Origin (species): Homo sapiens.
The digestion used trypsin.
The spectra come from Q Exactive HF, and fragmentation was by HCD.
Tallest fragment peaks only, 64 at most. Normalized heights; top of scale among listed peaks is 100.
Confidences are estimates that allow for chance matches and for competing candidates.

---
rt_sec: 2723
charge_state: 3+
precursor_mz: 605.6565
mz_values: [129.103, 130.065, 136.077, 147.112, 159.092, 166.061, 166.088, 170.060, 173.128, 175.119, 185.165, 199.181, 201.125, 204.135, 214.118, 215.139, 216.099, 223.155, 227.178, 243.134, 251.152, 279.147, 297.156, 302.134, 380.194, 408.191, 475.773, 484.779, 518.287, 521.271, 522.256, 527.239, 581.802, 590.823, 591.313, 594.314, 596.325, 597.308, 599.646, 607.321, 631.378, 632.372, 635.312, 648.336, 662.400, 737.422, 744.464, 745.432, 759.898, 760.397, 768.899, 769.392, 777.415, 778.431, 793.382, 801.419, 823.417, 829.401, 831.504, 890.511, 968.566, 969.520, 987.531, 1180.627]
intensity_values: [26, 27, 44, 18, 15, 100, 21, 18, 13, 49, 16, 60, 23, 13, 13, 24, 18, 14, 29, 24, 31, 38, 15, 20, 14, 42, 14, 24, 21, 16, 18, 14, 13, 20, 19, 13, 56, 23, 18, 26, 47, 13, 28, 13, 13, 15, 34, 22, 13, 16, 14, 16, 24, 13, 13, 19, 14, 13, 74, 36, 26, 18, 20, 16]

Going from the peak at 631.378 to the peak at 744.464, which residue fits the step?
The gap equals 113.086 and corresponds to leucine or isoleucine (L/I), which has a residue mass of 113.084.

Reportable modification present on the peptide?
Affirmative: formylation on the N-terminus.

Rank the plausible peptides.
[+27.9949]-HLEINPDHSIIETLR
Confidence in the match: good
Next best: none in contention

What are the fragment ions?
166.061 [b(1)], 173.128 [int. SI-CO], 175.119 [y(1)], 199.181 [int. II-CO], 201.125 [int. SI], 215.139 [int. TL], 227.178 [int. II], 243.134 [int. LE], 251.152 [a(2)], 279.147 [b(2)], 380.194 [a(3)], 408.191 [b(3)], 475.773 [y(8)-H2O++], 484.779 [y(8)++], 518.287 [y(4)], 521.271 [b(4)], 527.239 [b(9)-H2O++], 590.823 [y(10)++], 599.646 [precursor-H2O+++], 607.321 [a(5)], 631.378 [y(5)], 635.312 [b(5)], 744.464 [y(6)], 759.898 [y(13)-H2O++], 760.397 [y(13)-NH3++], 768.899 [y(13)++], 831.504 [y(7)], 968.566 [y(8)], 1180.627 [y(10)]

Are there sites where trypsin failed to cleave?
No missed cleavages.

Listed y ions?
y1, y4, y5, y6, y7, y8, y10 and y13.

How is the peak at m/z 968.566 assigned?
Peak at m/z 968.566, assigned y(8): the last 8 residues (HSIIETLR), charge 1+.

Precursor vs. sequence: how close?
Against the calculated m/z of 605.6514, the error is +8.5 ppm.